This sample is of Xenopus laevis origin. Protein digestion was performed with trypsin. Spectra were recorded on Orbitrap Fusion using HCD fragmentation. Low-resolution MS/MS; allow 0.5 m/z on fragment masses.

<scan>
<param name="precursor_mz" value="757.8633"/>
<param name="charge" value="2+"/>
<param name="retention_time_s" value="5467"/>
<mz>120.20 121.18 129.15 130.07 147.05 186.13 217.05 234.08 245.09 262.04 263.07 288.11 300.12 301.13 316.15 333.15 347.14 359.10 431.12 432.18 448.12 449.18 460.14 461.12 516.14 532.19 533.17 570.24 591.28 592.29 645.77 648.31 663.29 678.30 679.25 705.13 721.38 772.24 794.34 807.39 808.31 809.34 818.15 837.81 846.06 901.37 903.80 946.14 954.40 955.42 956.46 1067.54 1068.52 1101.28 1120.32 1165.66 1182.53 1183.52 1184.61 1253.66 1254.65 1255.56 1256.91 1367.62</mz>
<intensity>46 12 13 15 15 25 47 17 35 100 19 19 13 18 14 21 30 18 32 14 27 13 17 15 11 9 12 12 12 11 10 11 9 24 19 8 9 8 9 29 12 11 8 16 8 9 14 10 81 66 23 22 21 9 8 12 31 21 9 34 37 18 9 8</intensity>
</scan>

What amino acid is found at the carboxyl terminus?
K, lysine.

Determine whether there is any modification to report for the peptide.
No, nothing to report.

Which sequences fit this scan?
* FNADIFESMLAEK, 99%

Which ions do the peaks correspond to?
y1 147.05; y3 347.14; y4 460.14; y5 591.28; y6 678.30; y7 807.39; y8 954.40; y9 1067.54; y10 1182.53; y11 1253.66; y12 1367.62; b2 262.04; b3 333.15; b4 448.12; y1-H2O 129.15; y1-NH3 130.07; b2-NH3 245.09; b3-NH3 316.15; b4-NH3 431.12; a2 234.08; a5 533.17; y7 isotope 808.31; y10 isotope 1183.52

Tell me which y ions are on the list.
y1, y3, y4, y5, y6, y7, y8, y9, y10, y11 and y12.